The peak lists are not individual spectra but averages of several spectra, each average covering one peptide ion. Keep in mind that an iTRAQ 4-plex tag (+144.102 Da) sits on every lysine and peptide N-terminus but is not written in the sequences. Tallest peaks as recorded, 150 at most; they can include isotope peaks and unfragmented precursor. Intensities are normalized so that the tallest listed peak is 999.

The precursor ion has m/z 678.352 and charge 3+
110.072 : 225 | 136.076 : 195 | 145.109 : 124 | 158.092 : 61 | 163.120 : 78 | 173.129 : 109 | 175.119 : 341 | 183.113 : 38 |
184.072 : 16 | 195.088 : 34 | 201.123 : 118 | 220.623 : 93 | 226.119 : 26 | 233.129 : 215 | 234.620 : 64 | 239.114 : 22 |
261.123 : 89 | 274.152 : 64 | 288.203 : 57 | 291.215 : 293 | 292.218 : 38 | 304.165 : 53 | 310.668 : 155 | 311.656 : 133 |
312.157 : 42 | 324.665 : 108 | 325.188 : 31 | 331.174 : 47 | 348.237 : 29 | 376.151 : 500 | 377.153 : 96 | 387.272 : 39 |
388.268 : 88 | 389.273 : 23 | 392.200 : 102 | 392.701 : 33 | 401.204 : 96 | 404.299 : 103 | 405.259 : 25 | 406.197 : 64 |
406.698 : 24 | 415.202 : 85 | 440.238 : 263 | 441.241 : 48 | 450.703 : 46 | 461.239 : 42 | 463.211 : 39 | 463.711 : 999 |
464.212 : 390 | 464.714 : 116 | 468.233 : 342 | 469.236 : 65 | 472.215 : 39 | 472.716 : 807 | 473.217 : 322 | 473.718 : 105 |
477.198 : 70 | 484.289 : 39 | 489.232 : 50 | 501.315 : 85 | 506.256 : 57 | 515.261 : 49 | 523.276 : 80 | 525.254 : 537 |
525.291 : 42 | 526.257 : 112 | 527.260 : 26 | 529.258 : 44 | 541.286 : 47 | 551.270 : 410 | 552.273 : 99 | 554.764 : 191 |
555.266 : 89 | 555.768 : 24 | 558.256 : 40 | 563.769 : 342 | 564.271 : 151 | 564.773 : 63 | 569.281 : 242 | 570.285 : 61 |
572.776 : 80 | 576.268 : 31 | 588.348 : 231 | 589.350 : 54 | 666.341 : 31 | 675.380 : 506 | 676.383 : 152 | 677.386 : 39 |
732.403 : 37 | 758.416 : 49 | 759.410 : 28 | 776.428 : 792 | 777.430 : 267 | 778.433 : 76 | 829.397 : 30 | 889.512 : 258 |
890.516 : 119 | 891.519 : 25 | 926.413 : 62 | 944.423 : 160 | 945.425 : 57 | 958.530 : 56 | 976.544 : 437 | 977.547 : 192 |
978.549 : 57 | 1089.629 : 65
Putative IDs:
1. EGHTPYDISLTSSNVLR | almost certain
Modified residues: only the fixed ones
Chemical formula: C85[13C]3H141N24[15N]O30
Calculated mass: 2032.0347 Da
Cleavages seen: 16 of 16
Fragment matches:
| m/z | ion |
|---|---|
| 175.12 | y1 +R |
| 288.20 | y2 +L |
| 387.27 | y3 +V |
| 501.32 | y4 +N |
| 588.35 | y5 +S |
| 675.38 | y6 +S |
| 776.43 | y7 +T |
| 889.51 | y8 +L |
| 976.54 | y9 +S |
| 1089.63 | y10 +I |
| 274.15 | b1 +E |
| 331.17 | b2 +G |
| 468.23 | b3 +H |
| 234.62 | b3^2+ |
| 569.28 | b4 +T |
| 666.34 | b5 +P |
| 829.40 | b6 +Y |
| 415.20 | b6^2+ |
| 944.42 | b7 +D |
| 472.72 | b7^2+ |
| 529.26 | b8^2+ +I |
| 572.78 | b9^2+ +S |
| 158.09 | y1-NH3 |
| 484.29 | y4-NH3 |
| 758.42 | y7-H2O |
| 958.53 | y9-H2O |
| 551.27 | b4-H2O |
| 324.67 | b5-H2O^2+ |
| 406.20 | b6-H2O^2+ |
| 926.41 | b7-H2O |
| 463.71 | b7-H2O^2+ |
| 563.77 | b9-H2O^2+ |
| 440.24 | a3 |
| 541.29 | a4 |
| 173.13 | int(IS-CO) |
| 183.11 | int(IS-H2O) |
| 195.09 | int(GH) |
| 201.12 | int(IS) |
| 233.13 | int(PY-CO) |
| 239.11 | int(HT) |
| 261.12 | int(PY) |
| 376.15 | int(PYD) |
| 477.20 | int(TPYD) |
| 489.23 | int(PYDI) |
| 576.27 | int(PYDIS) |
| 110.07 | immonium H |
| 136.08 | immonium Y |
| 145.11 | cleaved tag |
| 377.15 | int(PYD) M+1 |
| 406.70 | b6-H2O^2+ M+1 |
| 441.24 | a3 M+1 |
| 464.21 | b7-H2O^2+ M+1 |
| 464.71 | b7-H2O^2+ M+2 |
| 469.24 | b3 M+1 |
| 473.22 | b7^2+ M+1 |
| 473.72 | b7^2+ M+2 |
| 552.27 | b4-H2O M+1 |
| 564.27 | b9-H2O^2+ M+1 |
| 564.77 | b9-H2O^2+ M+2 |
| 570.29 | b4 M+1 |
| 589.35 | y5 M+1 |
| 676.38 | y6 M+1 |
| 677.39 | y6 M+2 |
| 759.41 | y7-H2O M+1 |
| 777.43 | y7 M+1 |
| 778.43 | y7 M+2 |
| 890.52 | y8 M+1 |
| 891.52 | y8 M+2 |
| 945.43 | b7 M+1 |
| 977.55 | y9 M+1 |
| 978.55 | y9 M+2 |

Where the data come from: Sample: Plasmodium falciparum. The method of fragmentation was HCD.